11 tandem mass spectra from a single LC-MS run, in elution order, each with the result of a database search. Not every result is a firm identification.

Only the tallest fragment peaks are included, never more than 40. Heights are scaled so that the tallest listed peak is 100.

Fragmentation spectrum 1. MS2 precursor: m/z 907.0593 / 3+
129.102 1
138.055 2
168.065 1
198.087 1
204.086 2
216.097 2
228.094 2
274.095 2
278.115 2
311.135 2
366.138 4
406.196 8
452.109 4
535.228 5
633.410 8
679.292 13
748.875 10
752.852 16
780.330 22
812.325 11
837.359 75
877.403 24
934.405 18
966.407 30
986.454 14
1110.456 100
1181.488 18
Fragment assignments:
- y1-H2O, 129.102
- int SQ-H2O, 198.087
- int SQ, 216.097
- int YN, 278.115
- y4, 406.196
- y5, 535.228
- y7, 679.292
- y8, 780.330
- y9, 837.359
- y10, 966.407
- b9-H2O, 986.454
- y12, 1110.456
- y13, 1181.488
Proposed peptides: {"ISQQAYNQAGSTDSSAGSEGTGSESGDK": 0.90}
Modified residues: none; Calculated monoisotopic mass: 2718.1489 Da; Intensity explained: 73%; Protein match: Heat shock protein (BN1205_000570, B6KHU4); Organism: Toxoplasma gondii; Observed mass: 2718.156 Da

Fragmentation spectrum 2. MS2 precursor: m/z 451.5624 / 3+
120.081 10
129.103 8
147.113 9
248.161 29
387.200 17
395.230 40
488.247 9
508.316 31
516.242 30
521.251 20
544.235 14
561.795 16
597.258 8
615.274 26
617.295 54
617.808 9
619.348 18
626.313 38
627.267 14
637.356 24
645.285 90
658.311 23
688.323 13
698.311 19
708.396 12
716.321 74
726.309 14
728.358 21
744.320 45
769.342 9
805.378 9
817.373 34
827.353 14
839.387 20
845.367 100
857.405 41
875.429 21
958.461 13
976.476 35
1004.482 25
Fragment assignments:
- immonium F, 120.081
- y1-H2O, 129.103
- y1, 147.113
- y2, 248.161
- b3, 387.200
- y3, 395.230
- a4, 488.247
- y4, 508.316
- b4, 516.242
- int EREE, 544.235
- y9++, 561.795
- a5, 617.295
- y10-NH3++, 617.808
- y5-H2O, 619.348
- y10++, 626.313
- y5, 637.356
- b5, 645.285
- a6, 688.323
- b6-H2O, 698.311
- y6, 708.396
- b6, 716.321
- a7, 817.373
- b7-H2O, 827.353
- b7, 845.367
Proposed peptides: {"TEREEAELFTK": 0.99}
Modified residues: none; Calculated monoisotopic mass: 1351.6620 Da; Intensity explained: 67%; Protein match: Pyrophosphate--fructose 6-phosphate 1-phosphotransferase (BN1205_067980, B9Q857); Organism: Toxoplasma gondii; Observed mass: 1351.665 Da

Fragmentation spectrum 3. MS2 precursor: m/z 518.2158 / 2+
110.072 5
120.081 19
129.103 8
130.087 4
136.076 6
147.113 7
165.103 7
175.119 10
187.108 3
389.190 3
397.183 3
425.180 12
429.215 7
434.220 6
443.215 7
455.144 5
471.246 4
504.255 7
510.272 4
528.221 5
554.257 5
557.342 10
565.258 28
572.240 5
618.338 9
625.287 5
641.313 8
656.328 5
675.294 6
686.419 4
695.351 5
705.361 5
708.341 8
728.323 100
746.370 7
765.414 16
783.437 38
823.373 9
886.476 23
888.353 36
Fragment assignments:
- immonium F, 120.081
- immonium Y, 136.076
- y1, 175.119
- y3, 434.220
- int C[Carbamidomethyl]YM, 455.144
- y4, 565.258
- y5, 728.323
- y6, 888.353
Proposed peptides: {"FC[Carbamidomethyl]YMC[Carbamidomethyl]VR": 0.99}
Modified residues: carbamidomethylation on C2 and carbamidomethylation on C5; Calculated monoisotopic mass: 1034.4136 Da; Intensity explained: 45%; Protein match: SAG-related sequence SRS44 (BN1205_081610, B9QEX1); Organism: Toxoplasma gondii; Observed mass: 1034.417 Da

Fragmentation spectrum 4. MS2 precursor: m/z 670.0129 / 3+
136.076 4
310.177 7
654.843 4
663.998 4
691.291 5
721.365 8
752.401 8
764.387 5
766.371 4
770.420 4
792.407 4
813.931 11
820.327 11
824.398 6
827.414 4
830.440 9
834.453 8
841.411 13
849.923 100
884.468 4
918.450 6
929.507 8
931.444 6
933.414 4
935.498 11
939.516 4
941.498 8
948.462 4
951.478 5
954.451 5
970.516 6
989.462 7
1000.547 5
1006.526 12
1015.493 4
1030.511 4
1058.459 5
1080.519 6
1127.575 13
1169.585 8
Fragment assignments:
- immonium Y, 136.076
- y2, 310.177
- b12++, 654.843
- parent-H2O+++, 663.998
- b7, 766.371
- b15++, 792.407
- b16-NH3++, 841.411
- b16++, 849.923
- y8, 918.450
- b17++, 931.444
- y9, 1015.493
Proposed peptides: {"RGPQETPARPFAFAGDYK": 0.90}
Modified residues: none; Calculated monoisotopic mass: 2006.9963 Da; Intensity explained: 44%; Protein match: Putative transmembrane protein (BN1205_097110, B6K8Z6); Organism: Toxoplasma gondii; Observed mass: 2007.017 Da

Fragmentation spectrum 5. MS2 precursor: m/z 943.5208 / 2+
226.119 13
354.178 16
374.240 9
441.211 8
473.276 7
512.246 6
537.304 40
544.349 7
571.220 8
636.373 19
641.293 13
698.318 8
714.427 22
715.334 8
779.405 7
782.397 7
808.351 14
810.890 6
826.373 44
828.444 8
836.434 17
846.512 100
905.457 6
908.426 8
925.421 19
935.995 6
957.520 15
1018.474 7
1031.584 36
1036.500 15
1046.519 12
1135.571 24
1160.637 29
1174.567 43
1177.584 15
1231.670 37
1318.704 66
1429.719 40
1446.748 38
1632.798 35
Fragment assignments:
- y5, 537.304
- b7, 636.373
- b15, 1446.748
Proposed peptides: {"AGVLTPPDLGPHPPPPAPR": 0.50, "LAC[Carbamidomethyl]PAGARMQVSLSVGLR": 0.15, "another sequence or form": 0.35}
Observed mass: 1885.027 Da

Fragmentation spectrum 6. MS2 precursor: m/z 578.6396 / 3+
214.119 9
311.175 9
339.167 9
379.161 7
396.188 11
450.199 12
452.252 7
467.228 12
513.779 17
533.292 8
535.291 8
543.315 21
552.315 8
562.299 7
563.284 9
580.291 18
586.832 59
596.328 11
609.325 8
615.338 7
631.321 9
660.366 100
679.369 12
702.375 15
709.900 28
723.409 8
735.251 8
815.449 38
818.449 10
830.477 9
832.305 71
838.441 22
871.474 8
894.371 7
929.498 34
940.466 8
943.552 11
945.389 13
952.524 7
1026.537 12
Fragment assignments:
- y9++, 543.315
- y10++, 586.832
- y11++, 660.366
- y12++, 709.900
- y6-NH3, 815.449
Proposed peptides: {"EGEVFSGPVYLRPQR": 0.90}
Modified residues: none; Calculated monoisotopic mass: 1732.8897 Da; Intensity explained: 36%; Protein match: Nuclear factor NF7 (BN1205_002980, B9QD54); Organism: Toxoplasma gondii; Observed mass: 1732.897 Da

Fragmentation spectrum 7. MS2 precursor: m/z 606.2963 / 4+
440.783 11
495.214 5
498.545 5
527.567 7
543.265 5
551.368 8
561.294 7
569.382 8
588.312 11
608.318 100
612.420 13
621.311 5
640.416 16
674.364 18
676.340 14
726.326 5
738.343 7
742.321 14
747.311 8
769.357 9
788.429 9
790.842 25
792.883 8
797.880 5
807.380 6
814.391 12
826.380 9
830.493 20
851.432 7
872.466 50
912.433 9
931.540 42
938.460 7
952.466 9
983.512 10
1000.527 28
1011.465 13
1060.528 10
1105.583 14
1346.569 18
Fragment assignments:
- y14+++, 495.214
- y15+++, 527.567
- y5, 543.265
- y14++, 742.321
- y7, 769.357
- y15++, 790.842
- y8, 826.380
- y10, 1011.465
- y13, 1346.569
Proposed peptides: {"QTGIVVMLPHGYDGQGPEHSSGR": 0.90}
Modified residues: none; Calculated monoisotopic mass: 2421.1495 Da; Intensity explained: 18%; Protein match: 2-oxoglutarate dehydrogenase, mitochondrial (BN1205_103920, A0A125YTY5); Organism: Toxoplasma gondii; Observed mass: 2421.156 Da

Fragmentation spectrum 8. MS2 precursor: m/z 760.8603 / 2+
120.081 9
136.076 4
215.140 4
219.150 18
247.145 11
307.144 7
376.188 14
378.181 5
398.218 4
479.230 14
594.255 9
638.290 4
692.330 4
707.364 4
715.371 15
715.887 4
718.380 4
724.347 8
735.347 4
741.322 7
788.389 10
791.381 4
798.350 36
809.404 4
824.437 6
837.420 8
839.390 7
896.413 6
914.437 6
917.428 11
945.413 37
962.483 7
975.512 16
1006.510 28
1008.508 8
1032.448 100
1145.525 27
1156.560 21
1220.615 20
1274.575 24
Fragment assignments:
- immonium F, 120.081
- a2, 219.150
- b2, 247.145
- y2, 307.144
- b3, 376.188
- y3, 378.181
- y4, 479.230
- y5, 594.255
- y6, 741.322
- y7, 798.350
- y8, 945.413
- y9, 1032.448
- y10, 1145.525
- y11, 1274.575
Proposed peptides: {"FVEISFGFDTAC[Carbamidomethyl]K": 0.99}
Modified residues: carbamidomethylation on C12; Calculated monoisotopic mass: 1519.7017 Da; Intensity explained: 59%; Protein match: Pyrophosphate--fructose 6-phosphate 1-phosphotransferase (BN1205_067980, B9Q857); Organism: Toxoplasma gondii; Observed mass: 1519.706 Da

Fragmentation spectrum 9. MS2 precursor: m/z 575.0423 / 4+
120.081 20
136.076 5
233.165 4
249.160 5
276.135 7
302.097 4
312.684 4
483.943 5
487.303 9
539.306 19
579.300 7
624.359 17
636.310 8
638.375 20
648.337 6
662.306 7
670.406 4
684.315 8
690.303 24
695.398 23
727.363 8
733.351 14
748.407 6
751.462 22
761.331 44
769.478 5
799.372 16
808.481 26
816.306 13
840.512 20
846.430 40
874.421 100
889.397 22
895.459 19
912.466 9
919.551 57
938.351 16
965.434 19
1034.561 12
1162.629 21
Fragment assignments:
- immonium F, 120.081
- int GED, 302.097
- y4, 539.306
- y5, 638.375
- y6, 751.462
- y8, 919.551
- y9, 1034.561
- y10, 1162.629
Proposed peptides: {"FGEDVFFGHVQDPALVNHLR": 0.90}
Modified residues: none; Calculated monoisotopic mass: 2296.1389 Da; Intensity explained: 25%; Protein match: protein disulfide-isomerase (BN1205_064730, B9PM19); Organism: Toxoplasma gondii; Observed mass: 2296.140 Da

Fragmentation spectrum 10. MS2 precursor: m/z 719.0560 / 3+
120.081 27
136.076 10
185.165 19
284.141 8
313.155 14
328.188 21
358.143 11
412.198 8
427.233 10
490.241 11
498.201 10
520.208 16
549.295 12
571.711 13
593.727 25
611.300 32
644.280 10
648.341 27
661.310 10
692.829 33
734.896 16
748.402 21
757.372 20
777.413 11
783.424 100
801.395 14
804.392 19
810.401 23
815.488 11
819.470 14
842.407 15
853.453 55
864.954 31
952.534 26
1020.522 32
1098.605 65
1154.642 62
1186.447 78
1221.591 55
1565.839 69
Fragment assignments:
- immonium Y, 136.076
- a2, 185.165
- b3, 328.188
- int PWQ, 412.198
- y16+++, 648.341
- y12++, 734.896
- y13++, 783.424
- y7, 815.488
- y14++, 864.954
- y10, 1154.642
- y13, 1565.839
Proposed peptides: {"LVDVYPWQTTHELIDVVK": 0.90}
Modified residues: none; Calculated monoisotopic mass: 2154.1361 Da; Intensity explained: 35%; Protein match: Translation initiation factor eIF2B subunit beta (BN1205_097090, A0A125YQU8); Organism: Toxoplasma gondii; Observed mass: 2154.146 Da

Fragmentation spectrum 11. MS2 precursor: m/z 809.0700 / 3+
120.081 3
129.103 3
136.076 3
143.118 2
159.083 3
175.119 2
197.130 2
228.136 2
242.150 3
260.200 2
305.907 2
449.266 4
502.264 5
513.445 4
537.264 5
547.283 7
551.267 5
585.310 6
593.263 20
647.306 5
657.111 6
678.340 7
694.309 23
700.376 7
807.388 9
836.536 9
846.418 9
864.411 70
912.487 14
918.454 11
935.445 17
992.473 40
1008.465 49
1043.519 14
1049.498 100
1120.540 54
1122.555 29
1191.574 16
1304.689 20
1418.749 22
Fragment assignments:
- y1-H2O, 129.103
- immonium Y, 136.076
- b3, 242.150
- b6, 547.283
- y5, 593.263
- b7, 678.340
- y6, 694.309
- y15-H2O++, 700.376
- y7, 807.388
- y8-H2O, 846.418
- y8, 864.411
- y9, 935.445
- y10, 992.473
- b10, 1008.465
- y11, 1049.498
- y12, 1120.540
- y13, 1191.574
Proposed peptides: {"AGLYAAMAC[Carbamidomethyl]VLLAAGGAGLTGEMEK": 0.99}
Modified residues: carbamidomethylation on C9; Calculated monoisotopic mass: 2424.1851 Da; Intensity explained: 71%; Protein match: Anonymous antigen-1 (TGVEG_312630, A0A125YHE8); Organism: Toxoplasma gondii; Observed mass: 2424.188 Da

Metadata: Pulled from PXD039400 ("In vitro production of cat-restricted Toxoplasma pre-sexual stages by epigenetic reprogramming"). The study covers Homo sapiens and Toxoplasma gondii RH. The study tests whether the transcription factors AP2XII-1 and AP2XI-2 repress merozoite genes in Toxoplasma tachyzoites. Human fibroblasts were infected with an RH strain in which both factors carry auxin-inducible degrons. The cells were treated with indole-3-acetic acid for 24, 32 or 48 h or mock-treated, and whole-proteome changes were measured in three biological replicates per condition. Recorded for this sample: strain: RH AP2XII-1 mAID / AP2XI-2 mAID; material: infected human foreskin fibroblast cells; genotype: AP2XII-1 and AP2XI-2 conditional double knockdown (auxin-inducible degron); treatment: indole-3-acetic acid (AP2 depletion); time: 48 h; medium: DMEM with 10% fetal bovine serum. enzyme=trypsin. MS used: Q Exactive HF.